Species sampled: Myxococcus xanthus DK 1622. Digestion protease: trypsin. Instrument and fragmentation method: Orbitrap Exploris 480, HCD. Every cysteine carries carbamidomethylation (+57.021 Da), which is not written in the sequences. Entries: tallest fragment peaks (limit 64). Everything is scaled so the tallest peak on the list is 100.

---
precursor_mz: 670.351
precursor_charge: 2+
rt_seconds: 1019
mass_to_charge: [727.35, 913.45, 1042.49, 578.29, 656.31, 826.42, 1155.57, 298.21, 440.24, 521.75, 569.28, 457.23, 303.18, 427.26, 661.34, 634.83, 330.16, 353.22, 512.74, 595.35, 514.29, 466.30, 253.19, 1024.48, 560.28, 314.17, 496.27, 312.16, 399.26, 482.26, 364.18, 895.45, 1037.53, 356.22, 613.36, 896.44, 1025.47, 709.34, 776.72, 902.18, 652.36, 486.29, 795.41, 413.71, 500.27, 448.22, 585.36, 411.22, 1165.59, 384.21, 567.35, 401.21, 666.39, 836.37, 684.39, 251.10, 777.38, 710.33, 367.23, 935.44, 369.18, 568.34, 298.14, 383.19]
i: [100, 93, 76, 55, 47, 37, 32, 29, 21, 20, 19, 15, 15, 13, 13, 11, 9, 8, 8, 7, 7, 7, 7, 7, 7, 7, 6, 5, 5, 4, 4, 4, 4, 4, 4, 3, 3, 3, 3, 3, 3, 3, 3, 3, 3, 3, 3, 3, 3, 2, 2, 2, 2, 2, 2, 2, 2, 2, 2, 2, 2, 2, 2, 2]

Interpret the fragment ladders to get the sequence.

The precursor has m/z 670.351 and charge 2+, which gives a neutral mass of 1338.687 Da.

y ladder (C-terminus first), start = water + proton (19.018):
y? 303.18: +284.16 = possibly Q + R (order not shown)
y? 440.24: +137.06 = H
y? 569.28: +129.04 = E
y? 656.31: +87.03 = S
y? 727.35: +71.04 = A
y? 826.42: +99.07 = V
y? 913.45: +87.03 = S
y? 1042.49: +129.04 = E
y? 1155.57: +113.08 = L/I
Last y ion to whole peptide (MH+): 184.12 = possibly A + L/I (order not shown)

b series (read from the N-terminus; start 1.007, a proton):
b? 298.21: +297.20 = a gap that this step does not resolve
b? 427.26: +129.05 = E
b? 514.29: +87.03 = S
b? 613.36: +99.07 = V
b? 684.39: +71.03 = A
b? 1037.53: +353.14 = a gap that this step does not resolve
b? 1165.59: +128.06 = possibly Q, or A + G (order not shown)
Step from the last b ion to MH+ less water: 156.09 = R

Reading, N- to C-terminus: [gap 184.12]LESVASEH[gap 128.06]R (unresolved stretches are given as masses). L = Leu or Ile.

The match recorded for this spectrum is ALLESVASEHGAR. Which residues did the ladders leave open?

Gap 184.12 -> AL (184.121)
Gap 128.06 -> GA (128.059)
Calculated mass 1338.689 Da; observed 1338.687 Da.

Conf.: firm, 99%
Interpreted peaks:
| m/z | ion |
|---|---|
| 298.21 | b3 |
| 303.18 | y3 |
| 312.16 | int(LES-H2O) |
| 330.16 | int(LES) |
| 356.22 | int(LLE) |
| 364.18 | y7++ |
| 399.26 | a4 |
| 413.71 | y8++ |
| 427.26 | b4 |
| 440.24 | y4 |
| 448.22 | y9-H2O++ |
| 457.23 | y9++ |
| 486.29 | a5 |
| 496.27 | b5-H2O |
| 512.74 | y10-H2O++ |
| 514.29 | b5 |
| 521.75 | y10++ |
| 569.28 | y5 |
| 578.29 | y11++ |
| 585.36 | a6 |
| 595.35 | b6-H2O |
| 613.36 | b6 |
| 634.83 | y12++ |
| 656.31 | y6 |
| 661.34 | prec-H2O++ |
| 666.39 | b7-H2O |
| 684.39 | b7 |
| 709.34 | y7-H2O |
| 710.33 | y7-NH3 |
| 727.35 | y7 |
| 826.42 | y8 |
| 895.45 | y9-H2O |
| 913.45 | y9 |
| 1024.48 | y10-H2O |
| 1025.47 | y10-NH3 |
| 1037.53 | b10 |
| 1042.49 | y10 |
| 1155.57 | y11 |
| 1165.59 | b12 |